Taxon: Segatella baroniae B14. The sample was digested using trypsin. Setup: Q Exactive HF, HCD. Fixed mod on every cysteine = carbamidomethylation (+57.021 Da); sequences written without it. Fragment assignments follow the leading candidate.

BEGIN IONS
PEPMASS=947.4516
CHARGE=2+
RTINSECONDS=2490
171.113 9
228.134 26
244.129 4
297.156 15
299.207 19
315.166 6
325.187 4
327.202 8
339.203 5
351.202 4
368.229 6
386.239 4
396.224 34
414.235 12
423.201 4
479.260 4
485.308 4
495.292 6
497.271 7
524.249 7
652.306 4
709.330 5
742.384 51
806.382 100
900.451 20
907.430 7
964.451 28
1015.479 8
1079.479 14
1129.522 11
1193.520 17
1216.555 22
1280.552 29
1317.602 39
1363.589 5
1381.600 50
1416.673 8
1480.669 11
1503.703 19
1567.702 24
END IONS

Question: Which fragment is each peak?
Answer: y3 +TM(ox)R = 423.20 | y4 +T = 524.25 | y6 +GA = 652.31 | y7 +G = 709.33 | y8 +P = 806.38 | y9 +T = 907.43 | y10 +G = 964.45 | y11 +D = 1079.48 | y12 +N = 1193.52 | y13 +S = 1280.55 | y14 +T = 1381.60 | y15 +V = 1480.67 | y16 +S = 1567.70 | b2 +VA = 171.11 | b3 +G = 228.13 | b4 +V = 327.20 | b5 +S = 414.24 | y8-CH4SO = 742.38 | y10-CH4SO = 900.45 | y11-CH4SO = 1015.48 | y12-CH4SO = 1129.52 | y13-CH4SO = 1216.56 | y14-CH4SO = 1317.60 | y14-H2O = 1363.59 | y15-CH4SO = 1416.67 | y16-CH4SO = 1503.70 | b5-H2O = 396.22 | b6-H2O = 495.29 | a4 = 299.21 | a5 = 386.24 | GVS internal = 244.13 | AGVS internal = 315.17

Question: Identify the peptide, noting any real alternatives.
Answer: VAGVSVTSNDGTPGGATTM(ox)R (0.99)

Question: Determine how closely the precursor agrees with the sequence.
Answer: Compared with the calculated m/z (947.4522), the error amounts to -0.6 ppm.

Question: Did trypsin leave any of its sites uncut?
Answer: No site was missed.